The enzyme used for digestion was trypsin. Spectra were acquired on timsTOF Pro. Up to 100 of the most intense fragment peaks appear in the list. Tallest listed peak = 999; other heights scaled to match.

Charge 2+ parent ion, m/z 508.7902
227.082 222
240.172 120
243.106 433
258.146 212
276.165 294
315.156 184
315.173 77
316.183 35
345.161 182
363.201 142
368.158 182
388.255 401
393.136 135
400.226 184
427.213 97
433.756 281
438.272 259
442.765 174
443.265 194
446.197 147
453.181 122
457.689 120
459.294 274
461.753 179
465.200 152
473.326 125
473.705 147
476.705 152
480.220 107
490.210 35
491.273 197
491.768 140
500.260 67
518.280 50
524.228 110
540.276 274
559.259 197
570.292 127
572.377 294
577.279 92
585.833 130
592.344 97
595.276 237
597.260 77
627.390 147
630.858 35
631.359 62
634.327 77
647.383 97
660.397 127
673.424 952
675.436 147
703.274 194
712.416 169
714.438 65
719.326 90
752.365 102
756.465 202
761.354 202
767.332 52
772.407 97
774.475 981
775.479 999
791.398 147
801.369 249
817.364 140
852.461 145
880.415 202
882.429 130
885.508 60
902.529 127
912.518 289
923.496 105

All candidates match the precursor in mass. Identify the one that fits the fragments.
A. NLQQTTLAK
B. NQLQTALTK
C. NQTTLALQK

Answer: C

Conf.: high
Matched peaks:
- 388.255: y3
- 459.294: y4
- 572.377: y5
- 673.424: y6
- 774.475: y7
- 902.529: y8
- 243.106: b2
- 258.146: y2-NH3
- 756.465: y7-H2O
- 885.508: y8-NH3
- 442.765: y8-H2O²⁺
- 540.276: b5-H2O
- 852.461: b8-H2O
- 443.265: y8-H2O²⁺ 13C